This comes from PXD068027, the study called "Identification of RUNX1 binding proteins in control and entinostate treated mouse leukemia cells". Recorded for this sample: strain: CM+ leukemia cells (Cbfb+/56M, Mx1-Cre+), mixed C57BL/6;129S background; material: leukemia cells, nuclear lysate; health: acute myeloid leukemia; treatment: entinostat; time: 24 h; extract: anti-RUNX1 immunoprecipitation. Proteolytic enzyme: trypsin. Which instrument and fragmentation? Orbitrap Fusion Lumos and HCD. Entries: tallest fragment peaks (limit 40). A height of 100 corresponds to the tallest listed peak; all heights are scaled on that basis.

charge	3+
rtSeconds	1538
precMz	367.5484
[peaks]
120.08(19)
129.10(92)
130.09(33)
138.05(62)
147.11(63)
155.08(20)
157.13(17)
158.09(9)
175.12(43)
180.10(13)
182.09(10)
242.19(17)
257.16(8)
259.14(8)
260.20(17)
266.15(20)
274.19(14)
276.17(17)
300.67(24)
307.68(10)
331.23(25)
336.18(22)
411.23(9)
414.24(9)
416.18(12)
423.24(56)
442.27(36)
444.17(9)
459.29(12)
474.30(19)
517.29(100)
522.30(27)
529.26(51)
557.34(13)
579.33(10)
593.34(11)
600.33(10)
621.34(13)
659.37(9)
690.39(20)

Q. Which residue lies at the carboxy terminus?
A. R = arginine.

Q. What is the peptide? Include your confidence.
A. NAKPPAVFTR, probability 90%

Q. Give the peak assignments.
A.
175.12	y1
276.17	y2
423.24	y3
522.30	y4
593.34	y5
690.39	y6
411.23	b4
579.33	b6
259.14	y2-NH3
158.09	a2
266.15	int PPA
120.08	immonium F
Likely also present: LKGDDLQAIK, 3+, precursor 367.55. Ions: y1 147.11, b2 242.19, y2 260.20, y3 331.23, b4 414.24, y4 459.29, b5 529.26